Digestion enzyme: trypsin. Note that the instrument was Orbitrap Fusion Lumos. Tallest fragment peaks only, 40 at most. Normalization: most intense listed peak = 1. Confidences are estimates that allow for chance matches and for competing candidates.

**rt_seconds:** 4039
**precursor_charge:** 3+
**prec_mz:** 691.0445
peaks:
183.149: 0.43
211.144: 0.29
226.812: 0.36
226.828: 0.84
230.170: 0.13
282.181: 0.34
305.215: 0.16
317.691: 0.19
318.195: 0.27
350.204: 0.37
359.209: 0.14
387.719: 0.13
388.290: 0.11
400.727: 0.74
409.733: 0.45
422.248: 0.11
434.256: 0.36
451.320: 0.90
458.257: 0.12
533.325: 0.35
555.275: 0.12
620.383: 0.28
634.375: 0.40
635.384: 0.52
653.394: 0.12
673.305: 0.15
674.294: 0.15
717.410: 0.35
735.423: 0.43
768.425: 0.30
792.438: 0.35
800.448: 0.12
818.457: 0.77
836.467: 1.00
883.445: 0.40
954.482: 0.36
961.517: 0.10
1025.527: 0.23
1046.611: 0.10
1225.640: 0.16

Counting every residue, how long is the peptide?
The peptide is 13 residues long.

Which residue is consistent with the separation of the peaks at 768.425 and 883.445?
With a residue mass of 115.027, aspartate (D) matches the gap of 115.020.

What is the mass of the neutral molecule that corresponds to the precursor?
2070.112 Da, the result of (m/z minus 1.00728) times 3.

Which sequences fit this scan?
[TMTpro]-EVTTTPLAADDW[Oxidation]K[TMTpro] (prob. 90%)

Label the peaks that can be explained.
183.149 [int PL-CO], 211.144 [int PL], 282.181 [int PLA], 305.215 [whole tag], 434.256 [b1], 451.320 [y1], 533.325 [b2], 634.375 [b3], 635.384 [y2-H2O], 653.394 [y2], 717.410 [b4-H2O], 735.423 [b4], 768.425 [y3], 818.457 [b5-H2O], 836.467 [b5], 883.445 [y4], 954.482 [y5], 1025.527 [y6], 1046.611 [b7]

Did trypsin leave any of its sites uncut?
No missed cleavages.